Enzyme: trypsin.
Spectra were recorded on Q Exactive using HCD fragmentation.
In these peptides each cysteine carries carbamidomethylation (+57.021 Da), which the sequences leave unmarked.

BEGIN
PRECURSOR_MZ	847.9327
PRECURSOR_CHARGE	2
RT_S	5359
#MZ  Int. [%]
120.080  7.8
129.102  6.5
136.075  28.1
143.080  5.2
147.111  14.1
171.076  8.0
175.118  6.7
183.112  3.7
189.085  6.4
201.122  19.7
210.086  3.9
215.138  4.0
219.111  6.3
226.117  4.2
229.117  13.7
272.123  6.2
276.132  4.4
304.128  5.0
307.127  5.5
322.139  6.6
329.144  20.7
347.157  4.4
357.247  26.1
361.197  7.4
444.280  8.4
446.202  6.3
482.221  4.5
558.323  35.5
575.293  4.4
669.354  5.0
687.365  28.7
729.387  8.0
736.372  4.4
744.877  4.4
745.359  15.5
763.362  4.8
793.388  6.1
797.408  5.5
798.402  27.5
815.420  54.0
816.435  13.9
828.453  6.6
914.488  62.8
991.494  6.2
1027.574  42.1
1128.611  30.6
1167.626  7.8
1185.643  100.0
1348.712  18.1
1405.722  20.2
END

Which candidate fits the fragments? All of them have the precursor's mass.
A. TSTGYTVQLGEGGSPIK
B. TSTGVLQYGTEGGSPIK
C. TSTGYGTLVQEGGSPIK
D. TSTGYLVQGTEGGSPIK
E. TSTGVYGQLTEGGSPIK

The peptide is TSTGYGTLVQEGGSPIK (C). For the b and y ions, the match counts are 11 for A, 10 for B, 15 for C, 11 for D and 10 for E.

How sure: 0.99
Explained peaks: 129.102: y1-H2O; 136.075: imm Y; 147.111: y1; 171.076: b2-H2O; 189.085: b2; 215.138: internal-TL; 272.123: b3-H2O; 304.128: internal-TGY-H2O; 322.139: internal-TGY; 329.144: b4-H2O; 347.157: b4; 357.247: y3; 444.280: y4; 558.323: y6; 669.354: y7-H2O; 687.365: y7; 744.877: y15-H2O^2+; 763.362: b8-H2O; 797.408: y16^2+; 798.402: y8-NH3; 815.420: y8; 914.488: y9; 1027.574: y10; 1128.611: y11; 1167.626: y12-H2O; 1185.643: y12; 1348.712: y13; 1405.722: y14